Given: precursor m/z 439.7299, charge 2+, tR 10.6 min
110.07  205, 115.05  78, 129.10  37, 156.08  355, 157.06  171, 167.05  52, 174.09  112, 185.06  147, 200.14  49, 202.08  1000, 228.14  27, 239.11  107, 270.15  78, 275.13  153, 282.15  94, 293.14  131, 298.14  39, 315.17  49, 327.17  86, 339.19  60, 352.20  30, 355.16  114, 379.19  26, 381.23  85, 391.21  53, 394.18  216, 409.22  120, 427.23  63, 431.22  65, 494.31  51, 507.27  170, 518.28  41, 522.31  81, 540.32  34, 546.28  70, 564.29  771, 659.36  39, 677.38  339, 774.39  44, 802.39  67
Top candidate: SNLGLTHH (very strong, 99%)
Precursor error: +5.3 ppm
Explained intensity: 79%
Bond coverage: 6 of 7
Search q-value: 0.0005
Protein match: sulfate adenylyltransferase (SAMN02745219_03055, A0A1M6L4S9)
Residues: 288-295
Order not fixed by the main ion series: S1-N2
Ion assignments: b2 (202.08), y5 (564.29), y1 (156.08), y6 (677.38), y3 (394.18), imm(H) (110.07), y4 (507.27), y2-H2O (275.13), b2-NH3 (185.06), y2 (293.14), int(GLTH) (409.22), b4-NH3 (355.16), a2 (174.09), int(TH) (239.11), y5-H2O (546.28), precursor-NH3²⁺ (431.22), y6²⁺ (339.19), int(NL-CO) (200.14), b3 (315.17), y7-NH3 (774.39), b3-NH3 (298.14), int(LTH) (352.20), int(NL) (228.14)

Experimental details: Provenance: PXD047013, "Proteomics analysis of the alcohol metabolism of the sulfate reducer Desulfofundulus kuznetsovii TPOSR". The specimen is from Desulfofundulus sp. TPOSR. Sample details: strain: TPOSR (DSM 110707); genome: GCF_011393055.1; material: cells; treatment: lactate (20 mM) as electron donor; time: mid-exponential phase. Proteins were digested with trypsin. Fragment spectra were generated by HCD and measured on Orbitrap Exploris 480.